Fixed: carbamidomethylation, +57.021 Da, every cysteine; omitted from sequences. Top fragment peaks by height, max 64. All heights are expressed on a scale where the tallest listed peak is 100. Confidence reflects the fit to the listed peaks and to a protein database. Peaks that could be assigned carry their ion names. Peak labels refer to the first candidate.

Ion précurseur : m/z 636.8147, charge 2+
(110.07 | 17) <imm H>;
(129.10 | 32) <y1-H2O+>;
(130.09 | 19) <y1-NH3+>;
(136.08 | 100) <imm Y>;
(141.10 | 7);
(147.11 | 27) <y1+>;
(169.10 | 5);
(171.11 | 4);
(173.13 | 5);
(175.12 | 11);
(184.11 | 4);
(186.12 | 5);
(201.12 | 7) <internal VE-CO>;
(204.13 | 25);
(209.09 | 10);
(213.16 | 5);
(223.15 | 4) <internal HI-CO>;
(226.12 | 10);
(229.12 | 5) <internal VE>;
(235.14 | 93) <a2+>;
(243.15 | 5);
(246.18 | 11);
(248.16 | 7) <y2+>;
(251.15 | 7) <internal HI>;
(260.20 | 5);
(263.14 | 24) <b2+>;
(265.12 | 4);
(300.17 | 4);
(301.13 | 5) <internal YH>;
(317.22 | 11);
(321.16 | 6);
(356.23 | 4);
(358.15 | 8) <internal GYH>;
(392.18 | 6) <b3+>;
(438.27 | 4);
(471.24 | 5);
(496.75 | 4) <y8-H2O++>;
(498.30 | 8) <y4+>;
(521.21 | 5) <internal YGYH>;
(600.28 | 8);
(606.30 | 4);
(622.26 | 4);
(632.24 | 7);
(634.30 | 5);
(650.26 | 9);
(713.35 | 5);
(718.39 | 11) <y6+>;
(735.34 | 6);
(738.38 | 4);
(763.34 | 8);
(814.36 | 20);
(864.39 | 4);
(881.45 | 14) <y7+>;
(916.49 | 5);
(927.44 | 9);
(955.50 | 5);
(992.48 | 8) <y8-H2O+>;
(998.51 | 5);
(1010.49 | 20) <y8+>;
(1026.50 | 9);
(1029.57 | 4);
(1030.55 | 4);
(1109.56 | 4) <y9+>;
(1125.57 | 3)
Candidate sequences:
* YVEYGYHITK (prob. 99%)
Modified residues: none | Calculated mass: 1271.6186 Da | Explained intensity: 61% | Bond coverage: 7 of 9 | Protein match: Phosphopentomutase (PGM2, Q96G03) | Organism: Homo sapiens | Order not fixed by the main ion series: G5-Y6, H7-I8

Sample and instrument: Organism: Homo sapiens. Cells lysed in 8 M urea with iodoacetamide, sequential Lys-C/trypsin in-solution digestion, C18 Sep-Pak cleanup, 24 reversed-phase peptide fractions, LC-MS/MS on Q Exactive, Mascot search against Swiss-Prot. Conditions of this sample: run type: fraction series; strain: MHCC97H; material: cells; health: hepatocellular carcinoma; method: Q Exactive, data-dependent LC-MS/MS. Ion dissociation was performed by HCD.